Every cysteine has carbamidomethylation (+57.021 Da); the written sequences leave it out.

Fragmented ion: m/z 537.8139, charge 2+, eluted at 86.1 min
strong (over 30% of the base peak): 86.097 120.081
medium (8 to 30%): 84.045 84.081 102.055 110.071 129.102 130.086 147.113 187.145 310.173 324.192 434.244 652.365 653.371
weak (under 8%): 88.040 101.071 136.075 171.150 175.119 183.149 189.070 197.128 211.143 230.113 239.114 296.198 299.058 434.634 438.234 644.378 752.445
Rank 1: [-17.0265]-QIVVLTQYK
P(correct): 75%
Runners-up: [-17.0265]-QLVVLTQYK, probability 25%
Mass alone cannot separate the I and L versions.
Measured neutral mass: 1073.613 Da
Peak labels (first sequence):
- a1+, 84.045
- immonium K-NH3, 84.081
- immonium L/I, 86.097
- immonium Q, 101.071
- y1-H2O+, 129.102
- y1-NH3+, 130.086
- immonium Y, 136.075
- y1+, 147.113
- a2+, 197.128
- int TQ, 230.113
- a3+, 296.198
- y2+, 310.173
- b3+, 324.192
- y3+, 438.234
- y5+, 652.365

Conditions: Organism(s): Microbacterium sp. Recorded for this sample: strain: HG3. Proteins were cut into peptides with trypsin. Measurements were performed with Q Exactive HF as the instrument.